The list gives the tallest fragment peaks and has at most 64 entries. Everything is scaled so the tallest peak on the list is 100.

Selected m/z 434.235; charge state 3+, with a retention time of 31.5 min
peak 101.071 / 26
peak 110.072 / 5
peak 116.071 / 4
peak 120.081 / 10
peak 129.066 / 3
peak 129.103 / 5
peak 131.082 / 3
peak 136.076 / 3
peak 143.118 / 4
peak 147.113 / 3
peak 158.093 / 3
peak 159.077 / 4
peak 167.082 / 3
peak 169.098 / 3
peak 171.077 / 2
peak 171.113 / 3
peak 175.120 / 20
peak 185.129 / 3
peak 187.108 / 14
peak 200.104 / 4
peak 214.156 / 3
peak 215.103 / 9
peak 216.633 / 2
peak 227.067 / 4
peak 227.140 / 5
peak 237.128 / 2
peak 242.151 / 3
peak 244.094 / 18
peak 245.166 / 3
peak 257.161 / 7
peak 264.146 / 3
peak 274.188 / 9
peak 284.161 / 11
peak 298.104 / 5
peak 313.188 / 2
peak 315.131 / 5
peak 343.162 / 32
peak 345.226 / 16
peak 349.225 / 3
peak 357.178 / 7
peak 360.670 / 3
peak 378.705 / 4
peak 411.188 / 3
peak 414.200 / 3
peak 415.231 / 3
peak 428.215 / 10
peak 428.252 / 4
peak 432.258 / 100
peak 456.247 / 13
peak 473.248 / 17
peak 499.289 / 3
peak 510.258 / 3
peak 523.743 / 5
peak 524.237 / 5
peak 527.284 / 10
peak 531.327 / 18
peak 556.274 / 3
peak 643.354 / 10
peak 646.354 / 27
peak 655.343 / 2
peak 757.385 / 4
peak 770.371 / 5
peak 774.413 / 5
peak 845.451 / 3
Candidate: VDQLAQDVSAVR
Confidence: very high, 99%
Alternative assignments: -
Modifications: none | Explained intensity: 77% | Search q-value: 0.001 | Measured neutral mass: 1299.683 Da | Order taken from the database: V1-D2
Peak identities:
- y1+, 175.120
- y2+, 274.188
- y3+, 345.226
- y4+, 432.258
- y4++, 216.633
- y5+, 531.327
- y6+, 646.354
- y7+, 774.413
- y8+, 845.451
- b2+, 215.103
- b3+, 343.162
- b4+, 456.247
- b5+, 527.284
- b6+, 655.343
- b7+, 770.371
- y1-NH3+, 158.093
- y2-NH3+, 257.161
- y4-NH3+, 415.231
- y7-NH3+, 757.385
- y7-H2O++, 378.705
- b5-NH3+, 510.258
- a2+, 187.108
- a4+, 428.252
- a5+, 499.289
- SA-CO internal, 131.082
- AV-CO internal, 143.118
- SA internal, 159.077
- AV internal, 171.113
- LA internal, 185.129
- AQ internal, 200.104
- QL-CO internal, 214.156
- QL internal, 242.151
- DQ internal, 244.094
- QLA internal, 313.188
- AQD internal, 315.131
- DQL internal, 357.178
- AQDV internal, 414.200
- DQLA internal, 428.215
- imm(Q), 101.071

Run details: Digestion: trypsin. How were the spectra acquired? On Orbitrap Exploris 480, using HCD.